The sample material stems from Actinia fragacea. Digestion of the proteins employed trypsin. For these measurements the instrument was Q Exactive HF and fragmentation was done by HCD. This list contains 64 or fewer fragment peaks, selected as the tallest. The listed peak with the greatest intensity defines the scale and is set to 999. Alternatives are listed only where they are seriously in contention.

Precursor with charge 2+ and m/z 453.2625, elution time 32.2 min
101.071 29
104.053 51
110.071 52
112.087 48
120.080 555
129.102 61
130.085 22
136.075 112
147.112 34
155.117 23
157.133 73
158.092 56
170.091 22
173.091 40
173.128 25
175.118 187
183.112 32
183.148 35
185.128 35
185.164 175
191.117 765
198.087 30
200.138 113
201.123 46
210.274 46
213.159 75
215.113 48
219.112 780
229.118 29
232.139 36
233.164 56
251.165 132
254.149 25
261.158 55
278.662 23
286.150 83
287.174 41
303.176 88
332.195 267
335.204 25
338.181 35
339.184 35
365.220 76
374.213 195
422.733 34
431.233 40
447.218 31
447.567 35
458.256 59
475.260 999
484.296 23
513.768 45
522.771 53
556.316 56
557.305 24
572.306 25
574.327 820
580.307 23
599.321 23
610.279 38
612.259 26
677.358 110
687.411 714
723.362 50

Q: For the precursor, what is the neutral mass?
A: First m/z − 1.00728, then × 2: 904.510 Da.

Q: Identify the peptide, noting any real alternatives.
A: AFLVTAAGR (prob. 0.99)

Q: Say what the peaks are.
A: 175.118 [y1], 232.139 [y2], 303.176 [y3], 374.213 [y4], 475.260 [y5], 574.327 [y6], 687.411 [y7], 219.112 [b2], 332.195 [b3], 158.092 [y1-NH3], 215.113 [y2-NH3], 286.150 [y3-NH3], 556.316 [y6-H2O], 557.305 [y6-NH3], 278.662 [y6-H2O++], 335.204 [y7-H2O++], 191.117 [a2], 173.091 [internal-TA], 173.128 [internal-VT-CO], 183.112 [internal-VT-H2O], 185.164 [internal-LV-CO], 201.123 [internal-VT], 213.159 [internal-LV], 233.164 [internal-FL-CO], 261.158 [internal-FL], 112.087 [imm R-NH3], 120.080 [imm F]

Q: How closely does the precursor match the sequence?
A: From the calculated m/z, 453.2638, an error of -2.9 ppm follows.

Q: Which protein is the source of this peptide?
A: Adenylyl cyclase-associated protein 1-like isoform X1 (LOC116295482, A0A6P8HUW0, Actinia tenebrosa), residues 47 to 55.